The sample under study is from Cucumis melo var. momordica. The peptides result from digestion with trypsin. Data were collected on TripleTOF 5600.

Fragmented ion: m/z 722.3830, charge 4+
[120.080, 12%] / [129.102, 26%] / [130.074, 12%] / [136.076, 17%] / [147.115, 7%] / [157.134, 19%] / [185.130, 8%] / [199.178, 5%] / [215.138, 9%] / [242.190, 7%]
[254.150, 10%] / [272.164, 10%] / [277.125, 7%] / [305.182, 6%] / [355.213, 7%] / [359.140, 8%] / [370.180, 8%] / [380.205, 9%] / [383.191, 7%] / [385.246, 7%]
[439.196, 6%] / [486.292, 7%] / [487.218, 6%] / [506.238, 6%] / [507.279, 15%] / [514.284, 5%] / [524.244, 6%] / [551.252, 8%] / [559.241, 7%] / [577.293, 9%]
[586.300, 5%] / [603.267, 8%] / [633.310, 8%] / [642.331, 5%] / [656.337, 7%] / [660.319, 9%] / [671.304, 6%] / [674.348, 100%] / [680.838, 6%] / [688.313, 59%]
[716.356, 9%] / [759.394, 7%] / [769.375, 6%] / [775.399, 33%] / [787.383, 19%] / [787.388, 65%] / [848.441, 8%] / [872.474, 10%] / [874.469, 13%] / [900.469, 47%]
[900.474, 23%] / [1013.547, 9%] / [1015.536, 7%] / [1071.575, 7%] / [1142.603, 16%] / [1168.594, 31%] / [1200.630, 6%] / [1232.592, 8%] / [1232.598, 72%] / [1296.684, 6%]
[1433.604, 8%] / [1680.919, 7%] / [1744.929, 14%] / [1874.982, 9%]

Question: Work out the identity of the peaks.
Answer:
y1 +K 147.115
y3 +SA 305.182
y6 +GSQ 577.293
y7 +P 674.348
y8 +T 775.399
y9 +V 874.469
y12 +PNM[Oxidation] 1232.592
y13 2+ +K 680.838
y17 1744.929
b2 +AL 185.130
b5 +NDH 551.252
b6 +H 688.313
b7 +V 787.383
b8 +L 900.469
b9 +L 1013.547
b9 2+ 507.279
b10 +E 1142.603
y1-H2O 129.102
y7-H2O 656.337
y12-CH4SO 1168.594
y13-CH4SO 1296.684
y17-CH4SO 1680.919
b7-H2O 769.375
b12-NH3 2+ 642.331
a2 157.134
a6 660.319
a7 759.394
a8 872.474
int(TL) 215.138
int(PNM[Oxidation]) 359.140
int(GTLL) 385.246

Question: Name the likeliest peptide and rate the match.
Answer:
  ALNDHHVLLEGTLLKPNM[Oxidation]VTPGSQSAK [99%]

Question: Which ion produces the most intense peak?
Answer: m/z 674.348, ion y7, the last 7 residues (PGSQSAK), charge 1+.

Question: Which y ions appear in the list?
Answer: y1, y3, y6, y7, y8, y9, y12, y13 and y17.

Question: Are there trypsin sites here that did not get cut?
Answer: No, none.

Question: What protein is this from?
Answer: Fructose-bisphosphate aldolase (E5676_scaffold202G001050, A0A5D3C653), residues 211 to 237.